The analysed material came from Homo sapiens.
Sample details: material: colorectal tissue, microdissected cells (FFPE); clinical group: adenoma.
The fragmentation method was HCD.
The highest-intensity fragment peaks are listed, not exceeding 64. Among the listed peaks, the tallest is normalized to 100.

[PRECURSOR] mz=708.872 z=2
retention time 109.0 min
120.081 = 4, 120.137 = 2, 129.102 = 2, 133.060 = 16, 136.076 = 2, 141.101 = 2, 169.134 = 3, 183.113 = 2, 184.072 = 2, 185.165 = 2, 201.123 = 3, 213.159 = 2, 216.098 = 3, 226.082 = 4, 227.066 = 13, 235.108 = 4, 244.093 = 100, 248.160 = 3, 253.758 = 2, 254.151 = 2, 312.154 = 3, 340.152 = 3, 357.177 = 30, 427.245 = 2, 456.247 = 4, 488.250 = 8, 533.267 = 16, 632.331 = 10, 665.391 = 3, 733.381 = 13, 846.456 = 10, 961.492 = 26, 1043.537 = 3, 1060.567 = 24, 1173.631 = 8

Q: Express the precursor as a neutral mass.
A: By the relation M = (m/z − 1.00728) × 2, M is 1415.729 Da.

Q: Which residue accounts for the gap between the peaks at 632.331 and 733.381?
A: Taking the difference yields 101.050, in agreement with threonine (T), residue mass 101.048.

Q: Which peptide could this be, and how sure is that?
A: DQIVDLTVGNNKT
Certainty: 0.99

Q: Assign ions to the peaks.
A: 183.113 (int. TV-H2O), 185.165 (int. IV-CO), 201.123 (int. TV), 213.159 (int. IV), 216.098 (a2), 226.082 (b2-H2O), 227.066 (b2-NH3), 244.093 (b2), 248.160 (y2), 340.152 (b3-NH3), 357.177 (b3), 456.247 (b4), 533.267 (y5), 632.331 (y6), 733.381 (y7), 846.456 (y8), 961.492 (y9), 1043.537 (y10-NH3), 1060.567 (y10), 1173.631 (y11)

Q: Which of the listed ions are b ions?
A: b2, b3 and b4.

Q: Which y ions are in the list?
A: y2, y5, y6, y7, y8, y9, y10 and y11.

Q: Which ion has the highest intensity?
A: The ion observed at m/z 244.093 is b2. It represents the first 2 residues (DQ), charge 1+.